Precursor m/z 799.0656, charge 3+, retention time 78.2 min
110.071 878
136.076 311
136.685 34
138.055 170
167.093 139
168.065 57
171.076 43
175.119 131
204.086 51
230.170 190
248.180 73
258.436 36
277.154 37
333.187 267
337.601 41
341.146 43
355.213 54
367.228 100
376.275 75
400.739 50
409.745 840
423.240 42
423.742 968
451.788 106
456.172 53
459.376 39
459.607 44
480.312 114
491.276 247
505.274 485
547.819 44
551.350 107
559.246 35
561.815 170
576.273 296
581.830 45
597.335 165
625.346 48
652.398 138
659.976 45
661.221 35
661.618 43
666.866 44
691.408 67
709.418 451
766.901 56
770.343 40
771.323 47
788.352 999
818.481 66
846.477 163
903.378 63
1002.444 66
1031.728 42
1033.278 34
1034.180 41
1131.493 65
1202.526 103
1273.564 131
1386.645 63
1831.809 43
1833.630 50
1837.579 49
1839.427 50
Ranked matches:
1. (tmt)-HLATGHYLAAEVDPDQDASR: secure
Monoisotopic mass: 2394.1767 Da
Precursor error: -0.7 ppm
Intensity explained: 71%
Backbone bonds with an ion: 16 of 19
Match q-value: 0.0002
Source protein: Isoform 2 of Inositol 1,4,5-trisphosphate-gated calcium channel ITPR1 (Itpr1, P11881-2)
Taxon: Mus musculus
Neutral mass: 2394.175 Da
Peak identities:
ion	m/z
imm. H	110.071
imm. Y	136.076
y(1)+	175.119
intact tag	230.170
int YL	277.154
y(3)+	333.187
int PDQ	341.146
b(5)++	355.213
b(1)+	367.228
b(6)++	423.742
int DPDQ	456.172
b(2)+	480.312
b(7)++	505.274
b(3)+	551.350
y(5)-NH3+	559.246
b(8)++	561.815
y(5)+	576.273
b(9)++	597.335
b(4)+	652.398
b(5)-H2O+	691.408
b(5)+	709.418
y(7)-H2O+	770.343
y(7)-NH3+	771.323
y(7)+	788.352
a(6)+	818.481
b(6)+	846.477
y(8)+	903.378
y(9)+	1002.444
y(10)+	1131.493
y(11)+	1202.526
y(12)+	1273.564
y(13)+	1386.645

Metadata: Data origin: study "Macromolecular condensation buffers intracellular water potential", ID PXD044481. Sample organism: Mus musculus. Sample details: material: primary lung fibroblasts; tmt channels: control, hypoosmotic, hyperosmotic, low temperature, high temperature (duplicates) mixed in one run. Proteins were subjected to digestion with trypsin. MS2 spectra: HCD, acquired on Q Exactive.